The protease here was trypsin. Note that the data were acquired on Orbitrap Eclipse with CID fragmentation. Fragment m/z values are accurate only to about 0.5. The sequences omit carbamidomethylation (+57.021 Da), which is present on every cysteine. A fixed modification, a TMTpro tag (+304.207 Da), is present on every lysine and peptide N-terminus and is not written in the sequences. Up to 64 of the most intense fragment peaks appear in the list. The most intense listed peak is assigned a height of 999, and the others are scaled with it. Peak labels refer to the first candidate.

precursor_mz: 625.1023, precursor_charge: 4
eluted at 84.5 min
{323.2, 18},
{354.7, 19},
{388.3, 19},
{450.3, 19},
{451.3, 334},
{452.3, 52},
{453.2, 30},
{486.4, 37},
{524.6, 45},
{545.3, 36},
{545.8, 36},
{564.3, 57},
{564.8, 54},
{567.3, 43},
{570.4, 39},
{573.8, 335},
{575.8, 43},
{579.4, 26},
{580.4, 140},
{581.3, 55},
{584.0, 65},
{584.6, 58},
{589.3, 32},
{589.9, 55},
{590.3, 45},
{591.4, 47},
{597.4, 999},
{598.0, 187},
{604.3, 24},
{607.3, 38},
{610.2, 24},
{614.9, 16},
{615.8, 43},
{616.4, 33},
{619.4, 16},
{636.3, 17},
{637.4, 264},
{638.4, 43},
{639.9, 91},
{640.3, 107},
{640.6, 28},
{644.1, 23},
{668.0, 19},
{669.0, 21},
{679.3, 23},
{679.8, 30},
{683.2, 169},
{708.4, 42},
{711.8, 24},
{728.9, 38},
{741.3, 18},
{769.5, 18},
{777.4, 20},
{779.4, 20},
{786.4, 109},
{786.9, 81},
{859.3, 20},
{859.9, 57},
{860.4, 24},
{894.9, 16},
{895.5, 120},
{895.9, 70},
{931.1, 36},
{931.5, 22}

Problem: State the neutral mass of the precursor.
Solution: 2496.380 Da, the result of (m/z minus 1.00728) times 4.

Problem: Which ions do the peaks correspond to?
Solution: y1 (451.3), y1 13C (452.3), y2 (580.4), y2 13C (581.3), b5++ (598.0), y3 (637.4), y3 13C (638.4), y4 (708.4), b8++ (786.4), b10++ or a2 (895.5), b11++ (931.1)

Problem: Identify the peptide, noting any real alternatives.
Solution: KWAEAYVDFAAGEK
P(correct): 99%

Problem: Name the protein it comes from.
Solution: Fumarate/succinate/L-aspartate dehydrogenase (KY5_1540c, A0A291Q4V1), residues 92 to 105.

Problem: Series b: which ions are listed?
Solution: b5, b8 and b11.

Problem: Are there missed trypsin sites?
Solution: 1; cleavage was missed after K1.

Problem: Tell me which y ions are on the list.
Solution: y1, y2, y3 and y4.